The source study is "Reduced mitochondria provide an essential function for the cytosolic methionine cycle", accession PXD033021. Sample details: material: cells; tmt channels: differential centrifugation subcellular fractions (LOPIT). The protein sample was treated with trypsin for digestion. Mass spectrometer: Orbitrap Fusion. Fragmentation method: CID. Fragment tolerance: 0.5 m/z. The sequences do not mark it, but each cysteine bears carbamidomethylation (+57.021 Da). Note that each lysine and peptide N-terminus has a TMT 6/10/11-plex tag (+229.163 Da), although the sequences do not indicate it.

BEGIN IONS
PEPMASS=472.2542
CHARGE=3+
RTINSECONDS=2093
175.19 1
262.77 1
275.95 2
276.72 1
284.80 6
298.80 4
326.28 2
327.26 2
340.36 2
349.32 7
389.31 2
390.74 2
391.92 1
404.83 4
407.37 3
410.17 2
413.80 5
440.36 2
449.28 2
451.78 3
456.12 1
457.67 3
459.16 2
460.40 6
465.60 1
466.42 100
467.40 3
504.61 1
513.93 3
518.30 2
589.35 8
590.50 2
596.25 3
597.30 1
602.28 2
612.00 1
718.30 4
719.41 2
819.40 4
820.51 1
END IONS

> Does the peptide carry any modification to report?
No, nothing to report.

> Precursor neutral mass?
1413.741 Da; that is (m/z − 1.00728) times 3.

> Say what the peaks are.
389.31	y3
518.30	y4
589.35	y5
718.30	y6
819.40	y7
596.25	b3
298.80	b3^2
349.32	b4^2
413.80	b5^2
449.28	b6^2
513.93	b7^2
404.83	b5-H2O^2
466.42	prec-H2O^3
590.50	y5 isotope
597.30	b3 isotope
719.41	y6 isotope
820.51	y7 isotope

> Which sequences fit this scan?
{"QTHTEAELTR": "near certain, 99%"}